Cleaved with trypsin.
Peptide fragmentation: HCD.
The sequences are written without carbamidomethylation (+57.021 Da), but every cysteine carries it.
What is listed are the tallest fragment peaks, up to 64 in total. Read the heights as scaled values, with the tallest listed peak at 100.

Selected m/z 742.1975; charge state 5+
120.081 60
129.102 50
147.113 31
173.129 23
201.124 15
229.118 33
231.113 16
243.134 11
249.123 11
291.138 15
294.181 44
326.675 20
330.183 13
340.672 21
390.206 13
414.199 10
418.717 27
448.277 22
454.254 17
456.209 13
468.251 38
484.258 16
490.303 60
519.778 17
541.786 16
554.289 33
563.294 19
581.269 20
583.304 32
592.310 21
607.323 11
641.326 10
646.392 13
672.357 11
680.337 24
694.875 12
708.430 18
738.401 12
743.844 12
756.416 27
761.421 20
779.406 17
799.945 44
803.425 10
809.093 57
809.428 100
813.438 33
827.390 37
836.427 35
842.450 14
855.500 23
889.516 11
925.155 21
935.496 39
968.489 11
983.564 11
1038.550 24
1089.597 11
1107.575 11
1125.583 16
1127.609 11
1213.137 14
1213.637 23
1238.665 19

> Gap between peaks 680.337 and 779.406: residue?
Difference 99.069, in line with valine (V) (residue mass 99.068).

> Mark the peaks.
[(147.113, "y1 +K"), (294.181, "y2 +F"), (490.303, "y4 +PV"), (646.392, "y6 +GV"), (761.421, "y7 +D"), (889.516, "y8 +K"), (1089.597, "y10 +AE"), (694.875, "y13++ +GLE"), (799.945, "y15++ +PL"), (738.401, "y21+++"), (1213.137, "y23++ +PD"), (809.093, "y23+++"), (581.269, "b5"), (291.138, "b5++"), (680.337, "b6 +V"), (340.672, "b6++"), (779.406, "b7 +V"), (390.206, "b7++"), (836.427, "b8 +G"), (418.717, "b8++"), (935.496, "b9 +V"), (468.251, "b9++"), (541.786, "b10++ +F"), (592.310, "b11++ +T"), (129.102, "y1-H2O"), (583.304, "b11-H2O++"), (803.425, "b15-NH3++"), (173.129, "internal TV-CO"), (201.124, "internal TV"), (229.118, "internal EV"), (231.113, "internal FT-H2O"), (243.134, "internal LE"), (249.123, "internal FT"), (456.209, "internal PDKD"), (641.326, "internal PDKDGK"), (120.081, "imm F"), (809.428, "y23+++ isotope"), (1213.637, "y23++ isotope")]

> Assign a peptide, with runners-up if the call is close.
KEGHEVVGVFTVPDKDGKADPLGLEAEKDGVPVFK
P(correct): 99%

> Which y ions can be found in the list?
y1, y2, y4, y6, y7, y8, y10, y13, y15, y21 and y23.